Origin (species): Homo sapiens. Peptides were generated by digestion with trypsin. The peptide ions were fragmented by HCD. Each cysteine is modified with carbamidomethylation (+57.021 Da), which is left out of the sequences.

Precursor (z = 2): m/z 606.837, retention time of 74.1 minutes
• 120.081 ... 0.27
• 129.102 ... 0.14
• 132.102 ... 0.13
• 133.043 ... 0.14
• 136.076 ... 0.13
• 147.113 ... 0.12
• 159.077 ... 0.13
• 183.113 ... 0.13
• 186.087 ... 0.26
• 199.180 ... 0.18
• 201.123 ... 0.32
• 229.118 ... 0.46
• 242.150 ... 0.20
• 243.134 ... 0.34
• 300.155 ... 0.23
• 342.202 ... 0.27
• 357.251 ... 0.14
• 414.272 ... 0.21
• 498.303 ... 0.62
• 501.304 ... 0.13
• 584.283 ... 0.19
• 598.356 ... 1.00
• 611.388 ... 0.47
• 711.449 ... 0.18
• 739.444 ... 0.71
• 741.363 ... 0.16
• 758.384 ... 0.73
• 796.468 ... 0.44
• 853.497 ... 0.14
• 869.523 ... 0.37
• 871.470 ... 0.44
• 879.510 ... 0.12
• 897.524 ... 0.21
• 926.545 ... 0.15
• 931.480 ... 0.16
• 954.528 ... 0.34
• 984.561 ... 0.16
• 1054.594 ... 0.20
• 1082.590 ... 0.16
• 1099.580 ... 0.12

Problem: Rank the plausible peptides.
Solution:
1. LDILCPSGPIK - 99%

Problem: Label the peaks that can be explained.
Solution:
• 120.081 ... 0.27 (?)
• 129.102 ... 0.14 (y(1)-H2O)
• 132.102 ... 0.13 (?)
• 133.043 ... 0.14 (C(cam) immonium)
• 136.076 ... 0.13 (?)
• 147.113 ... 0.12 (y(1))
• 159.077 ... 0.13 (?)
• 183.113 ... 0.13 (?)
• 186.087 ... 0.26 (?)
• 199.180 ... 0.18 (?)
• 201.123 ... 0.32 (a(2))
• 229.118 ... 0.46 (b(2))
• 242.150 ... 0.20 (y(5)-H2O²⁺)
• 243.134 ... 0.34 (?)
• 300.155 ... 0.23 (?)
• 342.202 ... 0.27 (b(3))
• 357.251 ... 0.14 (y(3))
• 414.272 ... 0.21 (y(4))
• 498.303 ... 0.62 (?)
• 501.304 ... 0.13 (y(5))
• 584.283 ... 0.19 (?)
• 598.356 ... 1.00 (y(6))
• 611.388 ... 0.47 (?)
• 711.449 ... 0.18 (?)
• 739.444 ... 0.71 (?)
• 741.363 ... 0.16 (y(7)-NH3)
• 758.384 ... 0.73 (y(7))
• 796.468 ... 0.44 (?)
• 853.497 ... 0.14 (?)
• 869.523 ... 0.37 (?)
• 871.470 ... 0.44 (y(8))
• 879.510 ... 0.12 (?)
• 897.524 ... 0.21 (?)
• 926.545 ... 0.15 (?)
• 931.480 ... 0.16 (?)
• 954.528 ... 0.34 (?)
• 984.561 ... 0.16 (y(9))
• 1054.594 ... 0.20 (?)
• 1082.590 ... 0.16 (?)
• 1099.580 ... 0.12 (y(10))

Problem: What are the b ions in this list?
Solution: b2 and b3.

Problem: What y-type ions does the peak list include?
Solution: y1, y3, y4, y5, y6, y7, y8, y9 and y10.